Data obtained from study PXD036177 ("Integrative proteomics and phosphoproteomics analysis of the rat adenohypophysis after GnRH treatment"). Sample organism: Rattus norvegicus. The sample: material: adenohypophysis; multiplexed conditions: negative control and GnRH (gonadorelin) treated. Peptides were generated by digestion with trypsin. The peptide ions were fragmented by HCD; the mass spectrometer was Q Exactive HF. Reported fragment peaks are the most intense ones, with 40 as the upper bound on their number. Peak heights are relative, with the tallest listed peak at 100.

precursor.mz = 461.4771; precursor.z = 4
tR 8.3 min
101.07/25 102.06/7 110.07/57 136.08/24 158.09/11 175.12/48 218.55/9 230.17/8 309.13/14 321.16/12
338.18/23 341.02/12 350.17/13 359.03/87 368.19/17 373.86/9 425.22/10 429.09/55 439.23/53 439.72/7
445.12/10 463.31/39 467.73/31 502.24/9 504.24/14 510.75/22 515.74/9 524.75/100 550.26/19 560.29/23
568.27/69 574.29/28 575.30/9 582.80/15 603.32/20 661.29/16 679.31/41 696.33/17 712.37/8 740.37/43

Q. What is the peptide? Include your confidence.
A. (+229.16)-C(+57.02)NVHHGNVQETYR (0.99)

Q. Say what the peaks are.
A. 101.07 = Q immonium, 102.06 = E immonium, 110.07 = H immonium, 136.08 = Y immonium, 158.09 = y1-NH3, 175.12 = y1, 230.17 = whole tag, 309.13 = internal HGN, 321.16 = y2-NH3, 338.18 = y2, 350.17 = b7+++, 439.23 = y3, 467.73 = b6++, 504.24 = b2, 515.74 = b7-H2O++, 524.75 = b7++, 550.26 = y4-H2O, 568.27 = y4, 574.29 = b8++, 603.32 = b3, 679.31 = y5-NH3, 696.33 = y5, 712.37 = a4, 740.37 = b4